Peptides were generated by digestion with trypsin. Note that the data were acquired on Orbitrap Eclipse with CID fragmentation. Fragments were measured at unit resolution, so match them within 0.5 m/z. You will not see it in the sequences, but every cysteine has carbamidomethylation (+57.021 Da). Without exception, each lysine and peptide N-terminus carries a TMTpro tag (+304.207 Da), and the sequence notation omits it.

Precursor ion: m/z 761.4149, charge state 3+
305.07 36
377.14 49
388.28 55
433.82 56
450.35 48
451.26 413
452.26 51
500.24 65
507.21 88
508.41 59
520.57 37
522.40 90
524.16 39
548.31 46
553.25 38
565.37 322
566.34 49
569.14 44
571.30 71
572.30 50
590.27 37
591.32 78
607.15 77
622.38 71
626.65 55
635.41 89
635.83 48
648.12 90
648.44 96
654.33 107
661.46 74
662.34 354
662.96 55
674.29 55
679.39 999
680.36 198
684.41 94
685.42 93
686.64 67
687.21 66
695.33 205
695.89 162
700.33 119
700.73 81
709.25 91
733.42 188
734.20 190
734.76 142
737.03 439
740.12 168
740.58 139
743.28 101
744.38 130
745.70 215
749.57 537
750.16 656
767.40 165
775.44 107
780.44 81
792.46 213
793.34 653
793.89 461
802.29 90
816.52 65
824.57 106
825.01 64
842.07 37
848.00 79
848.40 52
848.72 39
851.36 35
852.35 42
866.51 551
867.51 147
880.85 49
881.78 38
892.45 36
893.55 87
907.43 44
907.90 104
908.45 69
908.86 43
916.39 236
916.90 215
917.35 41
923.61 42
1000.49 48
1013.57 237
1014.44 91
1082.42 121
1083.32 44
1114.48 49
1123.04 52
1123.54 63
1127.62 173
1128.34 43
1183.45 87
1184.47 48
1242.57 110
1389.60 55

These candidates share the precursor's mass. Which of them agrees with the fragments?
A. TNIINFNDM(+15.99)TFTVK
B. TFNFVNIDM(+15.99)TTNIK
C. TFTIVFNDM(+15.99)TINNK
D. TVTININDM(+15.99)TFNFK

C. Matching the b and y ions to the spectrum gives 6 for A, 6 for B, 16 for C and 1 for D.

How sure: 99%
Peaks accounted for:
451.26,y1
565.37,y2
679.39,y3
792.46,y4
893.55,y5
635.41,y8++
709.25,y9++
553.25,b2
654.33,b3
767.40,b4
866.51,b5
1013.57,b6
1127.62,b7
1242.57,b8
1389.60,b9
695.33,b9++
802.29,b11++
916.39,b13++
548.31,y2-NH3
662.34,y3-NH3
775.44,y4-NH3
737.03,b10-H2O++
793.34,b11-H2O++
907.43,b13-H2O++
749.57,y10-H2O++ or b4-H2O
452.26,y1 isotope
566.34,y2 isotope
680.36,y3 isotope
867.51,b5 isotope
1014.44,b6 isotope